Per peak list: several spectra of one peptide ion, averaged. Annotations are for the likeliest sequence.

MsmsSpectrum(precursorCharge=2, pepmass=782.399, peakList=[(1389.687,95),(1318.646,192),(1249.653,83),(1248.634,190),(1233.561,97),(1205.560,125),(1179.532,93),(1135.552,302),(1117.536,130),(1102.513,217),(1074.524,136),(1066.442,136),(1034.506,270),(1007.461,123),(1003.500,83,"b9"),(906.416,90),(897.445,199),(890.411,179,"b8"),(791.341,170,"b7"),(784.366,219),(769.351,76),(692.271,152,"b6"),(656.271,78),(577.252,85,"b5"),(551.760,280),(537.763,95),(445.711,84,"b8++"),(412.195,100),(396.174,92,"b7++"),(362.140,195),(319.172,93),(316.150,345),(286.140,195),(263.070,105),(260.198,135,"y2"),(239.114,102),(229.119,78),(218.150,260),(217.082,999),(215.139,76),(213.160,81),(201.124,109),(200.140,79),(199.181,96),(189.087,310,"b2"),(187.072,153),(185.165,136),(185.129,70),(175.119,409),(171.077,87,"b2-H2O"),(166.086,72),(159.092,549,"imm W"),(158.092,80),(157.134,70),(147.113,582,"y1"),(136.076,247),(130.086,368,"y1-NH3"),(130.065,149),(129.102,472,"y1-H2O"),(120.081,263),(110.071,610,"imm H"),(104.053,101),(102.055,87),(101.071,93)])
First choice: TSNHHDVVLN[Deamidated]WLK (confidence 99%)
Intensity explained: 33%
Source protein: Peroxiredoxin Bcp (bcp, P0AE52)
Species: Escherichia coli

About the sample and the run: The sample was sourced from Escherichia coli. The peptide ions were fragmented by HCD.